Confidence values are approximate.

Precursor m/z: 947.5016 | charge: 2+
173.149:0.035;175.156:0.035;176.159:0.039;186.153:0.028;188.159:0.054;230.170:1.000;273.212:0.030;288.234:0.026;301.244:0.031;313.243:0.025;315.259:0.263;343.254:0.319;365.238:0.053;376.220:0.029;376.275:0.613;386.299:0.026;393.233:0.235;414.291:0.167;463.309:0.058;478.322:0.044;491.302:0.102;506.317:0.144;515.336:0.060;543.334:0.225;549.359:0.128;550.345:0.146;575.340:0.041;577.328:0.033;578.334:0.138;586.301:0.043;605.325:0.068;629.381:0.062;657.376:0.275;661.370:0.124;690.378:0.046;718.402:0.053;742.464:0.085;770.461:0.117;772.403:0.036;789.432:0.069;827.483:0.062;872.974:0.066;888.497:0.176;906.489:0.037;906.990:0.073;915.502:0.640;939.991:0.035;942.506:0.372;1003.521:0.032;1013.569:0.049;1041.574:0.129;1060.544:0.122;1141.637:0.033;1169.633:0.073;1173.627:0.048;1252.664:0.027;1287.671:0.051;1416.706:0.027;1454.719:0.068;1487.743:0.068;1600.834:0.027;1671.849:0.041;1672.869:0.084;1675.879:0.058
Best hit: [TMT6plex]-IAENLGDVQM[Oxidation]SDK[TMT6plex] - 99%
Mods: a TMT 6/10/11-plex tag on the N-terminus, oxidation on M10 and a TMT 6/10/11-plex tag on K13
Calculated mass: 1892.9919 Da
Error: -1.7 ppm
Share of listed intensity explained: 73%
Bond coverage: 12 of 12
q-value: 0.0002
Protein's organism: Mus musculus
Neutral mass: 1892.989 Da
Ions assigned:
y1+ +K[TMT6plex] 376.275
y2+ +D 491.302
y3+ +S 578.334
b1+ +[TMT6plex]-I 343.254
b2+ +A 414.291
b3+ +E 543.334
b4+ +N 657.376
b5+ +L 770.461
b6+ +G 827.483
b7+ +D 942.506
b8+ +V 1041.574
b9+ +Q 1169.633
y4-CH4SO+ 661.370
y5-CH4SO+ 789.432
y6-CH4SO+ 888.497
y7-CH4SO+ 1003.521
y8-CH4SO+ 1060.544
y9-CH4SO+ 1173.627
y10-CH4SO+ 1287.671
y11-CH4SO+ 1416.706
y12-CH4SO+ 1487.743
b10-CH4SO+ 1252.664
a1+ 315.259
a2+ 386.299
a3+ 515.336
a4+ 629.381
a5+ 742.464
a9+ 1141.637
parent-CH4SO++ 915.502
intact tag 230.170

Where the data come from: Species listed for the study: Homo sapiens and Mus musculus. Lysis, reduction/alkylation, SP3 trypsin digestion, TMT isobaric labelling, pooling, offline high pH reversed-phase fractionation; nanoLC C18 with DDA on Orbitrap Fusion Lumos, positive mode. Recorded for this sample: method: TMT isobaric labelling, high pH reversed-phase fractionation, nanoLC-MS/MS DDA; fraction: fraction 10. The protein sample was treated with trypsin for digestion. Precursors were fragmented using HCD.